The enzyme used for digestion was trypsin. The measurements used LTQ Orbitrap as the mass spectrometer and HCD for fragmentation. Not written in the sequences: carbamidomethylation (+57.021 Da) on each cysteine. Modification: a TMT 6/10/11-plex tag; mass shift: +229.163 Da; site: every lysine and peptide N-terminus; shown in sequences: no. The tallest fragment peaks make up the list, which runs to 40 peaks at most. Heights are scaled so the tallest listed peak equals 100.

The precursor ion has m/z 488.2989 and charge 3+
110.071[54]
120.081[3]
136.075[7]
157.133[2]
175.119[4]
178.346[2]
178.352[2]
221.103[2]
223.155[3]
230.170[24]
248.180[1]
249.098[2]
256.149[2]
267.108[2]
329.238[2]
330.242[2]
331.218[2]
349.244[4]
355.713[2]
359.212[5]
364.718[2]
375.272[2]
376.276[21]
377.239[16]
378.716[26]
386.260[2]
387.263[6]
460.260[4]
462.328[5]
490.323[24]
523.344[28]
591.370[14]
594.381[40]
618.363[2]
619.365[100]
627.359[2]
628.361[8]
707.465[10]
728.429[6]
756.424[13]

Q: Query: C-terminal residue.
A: The residue is lysine (K).

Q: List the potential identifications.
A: FLEHLAFK (0.99)

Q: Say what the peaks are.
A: 110.071: imm. H | 120.081: imm. F | 230.170: intact tag | 249.098: EH-H2O internal | 267.108: EH internal | 349.244: a1 | 376.276: y1 | 377.239: b1 | 378.716: b4(2+) | 462.328: a2 | 490.323: b2 | 523.344: y2 | 591.370: a3 | 594.381: y3 | 619.365: b3 | 707.465: y4 | 728.429: a4 | 756.424: b4

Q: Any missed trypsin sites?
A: No site was missed.

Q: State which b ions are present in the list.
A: b1, b2, b3 and b4.

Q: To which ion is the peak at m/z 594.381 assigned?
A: The peak at m/z 594.381 is y3: the last 3 residues (AFK), charge 1+.

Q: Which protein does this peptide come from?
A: Cytochrome b-c1 complex subunit 1, mitochondrial (UQCRC1, P31930, Homo sapiens), residues 92 to 99 (not unique: other genes encoding it, 1).